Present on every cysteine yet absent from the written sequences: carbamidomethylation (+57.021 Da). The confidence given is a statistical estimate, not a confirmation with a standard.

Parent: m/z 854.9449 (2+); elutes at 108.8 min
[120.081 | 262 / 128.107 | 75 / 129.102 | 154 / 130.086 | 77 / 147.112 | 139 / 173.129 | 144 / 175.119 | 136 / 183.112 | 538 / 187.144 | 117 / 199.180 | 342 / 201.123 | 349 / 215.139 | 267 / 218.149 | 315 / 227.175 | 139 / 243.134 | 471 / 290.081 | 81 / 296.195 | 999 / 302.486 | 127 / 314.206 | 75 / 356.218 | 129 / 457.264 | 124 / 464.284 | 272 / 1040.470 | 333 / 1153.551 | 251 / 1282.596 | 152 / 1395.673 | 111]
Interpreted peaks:
y1+ +K: 147.112
y2+ +A: 218.149
y4+ +FV: 464.284
y9+: 1040.470
y10+ +L: 1153.551
y11+ +E: 1282.596
y12+ +I: 1395.673
b2+ +VT: 201.123
b3+ +L: 314.206
y1-H2O+: 129.102
y1-NH3+: 130.086
b2-H2O+: 183.112
b3-H2O+: 296.195
a2+: 173.129
TL-CO internal: 187.144
LI-CO internal: 199.180
TL internal: 215.139
LI internal: 227.175
IE internal: 243.134
CE internal: 290.081
LIE internal: 356.218
TLIE internal: 457.264
imm F: 120.081
Candidates, best first:
1) VTLIELACETDFVAK: 50%
2) VTLLELACETDFVAK: 50%

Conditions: The sample material stems from Microbacterium sp. LEw-1055. Recorded for this sample: strain: Viu22. Proteins were proteolysed with trypsin. What were the spectra measured on? Q Exactive HF.